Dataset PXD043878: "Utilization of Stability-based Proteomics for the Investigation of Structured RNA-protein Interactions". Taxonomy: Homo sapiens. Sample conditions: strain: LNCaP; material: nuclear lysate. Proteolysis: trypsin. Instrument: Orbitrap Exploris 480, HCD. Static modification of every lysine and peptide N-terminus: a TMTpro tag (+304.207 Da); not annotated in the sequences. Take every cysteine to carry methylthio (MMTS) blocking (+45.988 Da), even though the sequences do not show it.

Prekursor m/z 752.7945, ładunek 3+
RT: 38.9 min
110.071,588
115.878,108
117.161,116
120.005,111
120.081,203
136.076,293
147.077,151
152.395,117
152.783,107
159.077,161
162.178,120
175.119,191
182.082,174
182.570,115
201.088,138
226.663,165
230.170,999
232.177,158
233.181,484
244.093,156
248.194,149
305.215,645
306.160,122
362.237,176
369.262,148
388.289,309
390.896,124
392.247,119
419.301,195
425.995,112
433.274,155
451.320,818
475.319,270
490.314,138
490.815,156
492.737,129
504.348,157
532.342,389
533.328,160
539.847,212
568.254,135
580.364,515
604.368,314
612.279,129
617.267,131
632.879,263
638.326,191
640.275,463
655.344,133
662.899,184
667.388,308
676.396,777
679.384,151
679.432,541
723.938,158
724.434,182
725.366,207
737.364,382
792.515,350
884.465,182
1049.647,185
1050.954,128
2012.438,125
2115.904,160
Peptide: KNAGVEGSLIVEK
Conf.: 0.99
Competing matches: -
Backbone bonds with an ion: 10 of 12 | Protein match: 60 kDa heat shock protein, mitochondrial (HSPD1, P10809) | Taxon: Homo sapiens | Neutral mass: 2255.362 Da | Peptide ends: one end was not made by the enzyme
Fragment matches: 451.320 (y1), 676.396 (b8^2), 305.215 (whole tag), 679.432 (y3), 580.364 (y2), 792.515 (y4), 604.368 (b6^2), 667.388 (b8-H2O^2), 632.879 (b7^2), 539.847 (b5^2), 1049.647 (y7), 724.434 (b9-H2O^2 isotope), 723.938 (b9-H2O^2), 490.815 (b4^2 isotope), 369.262 (b1^2), 490.314 (b4^2)